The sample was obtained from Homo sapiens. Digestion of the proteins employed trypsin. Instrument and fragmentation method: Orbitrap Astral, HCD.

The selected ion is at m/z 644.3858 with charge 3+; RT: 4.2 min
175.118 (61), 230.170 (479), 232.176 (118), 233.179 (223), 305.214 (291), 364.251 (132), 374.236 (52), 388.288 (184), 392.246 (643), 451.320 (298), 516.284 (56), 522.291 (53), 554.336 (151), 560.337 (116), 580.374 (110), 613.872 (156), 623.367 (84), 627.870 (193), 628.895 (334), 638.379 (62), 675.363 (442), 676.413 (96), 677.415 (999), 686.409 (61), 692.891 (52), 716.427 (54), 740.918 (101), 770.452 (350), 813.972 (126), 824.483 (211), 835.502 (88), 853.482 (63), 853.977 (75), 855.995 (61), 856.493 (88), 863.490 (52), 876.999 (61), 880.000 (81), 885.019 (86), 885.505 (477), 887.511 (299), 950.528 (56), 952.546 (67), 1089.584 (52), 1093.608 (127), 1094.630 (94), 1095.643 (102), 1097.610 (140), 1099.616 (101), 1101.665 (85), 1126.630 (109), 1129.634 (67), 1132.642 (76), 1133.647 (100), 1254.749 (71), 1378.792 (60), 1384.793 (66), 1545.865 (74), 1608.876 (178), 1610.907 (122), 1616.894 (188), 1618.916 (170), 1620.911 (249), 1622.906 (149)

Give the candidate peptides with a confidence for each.
(tmtpro)-SPADK(tmtpro)FPEK(tmtpro) - 99%

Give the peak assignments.
* 451.320 = y1 +K(tmtpro)
* 677.415 = y3 +PE
* 824.483 = y4 +F
* 628.895 = y5 2+ +K(tmtpro)
* 686.409 = y6 2+ +D
* 770.452 = y8 2+ +PA
* 392.246 = b1 +(tmtpro)-S
* 560.337 = b3 +PA
* 675.363 = b4 +D
* 554.336 = b5 2+ +K(tmtpro)
* 627.870 = b6 2+ +F
* 740.918 = b8 2+ +PE
* 364.251 = a1
* 638.379 = p-H2O 3+
* 580.374 = int(K(tmtpro)F)
* 716.427 = int(PADK(tmtpro))
* 863.490 = int(PADK(tmtpro)F)
* 305.214 = tag ion

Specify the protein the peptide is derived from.
Neurofilament heavy polypeptide (NEFH, P12036), residues 776 to 784.